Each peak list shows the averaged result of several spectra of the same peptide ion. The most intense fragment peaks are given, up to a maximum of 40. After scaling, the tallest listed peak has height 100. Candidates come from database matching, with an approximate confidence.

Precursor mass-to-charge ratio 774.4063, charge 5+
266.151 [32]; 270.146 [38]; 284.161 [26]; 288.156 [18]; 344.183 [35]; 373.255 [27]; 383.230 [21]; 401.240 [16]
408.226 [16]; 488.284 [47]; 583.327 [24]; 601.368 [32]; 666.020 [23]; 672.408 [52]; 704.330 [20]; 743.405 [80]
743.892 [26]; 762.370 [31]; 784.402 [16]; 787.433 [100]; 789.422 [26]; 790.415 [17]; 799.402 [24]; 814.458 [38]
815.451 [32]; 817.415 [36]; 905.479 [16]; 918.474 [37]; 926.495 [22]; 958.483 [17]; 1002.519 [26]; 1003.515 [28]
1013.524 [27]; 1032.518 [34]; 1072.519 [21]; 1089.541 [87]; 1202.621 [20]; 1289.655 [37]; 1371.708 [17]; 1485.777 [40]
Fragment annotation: 266.151: int PVS-H2O | 270.146: b3-H2O | 284.161: int PVS | 288.156: b3 | 373.255: y3 | 383.230: b4-H2O | 401.240: b4 | 488.284: y4 | 601.368: y5 | 672.408: y6 | 704.330: b7 | 787.433: y7 | 789.422: a8 | 790.415: a8 isotope | 799.402: b8-H2O | 817.415: b8 | 918.474: y8 | 1032.518: y9 | 1072.519: y10-NH3 | 1089.541: y10 | 1202.621: y11 | 1289.655: y12 | 1371.708: y13-NH3 | 1485.777: y14
Match: STVLMDGIPVPFAPYGQPQLSLAPVSLGNMDAIDVVR
Match probability: 90%
Chemical formula: C174H279N43O52S2
Monoisotopic mass: 3866.9951 Da
From protein: Fe(3+) dicitrate transport protein FecA (fecA, P13036)
Location: 193-229
Species: Escherichia coli

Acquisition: Species sampled: Escherichia coli. Tandem mass spectra were obtained by HCD.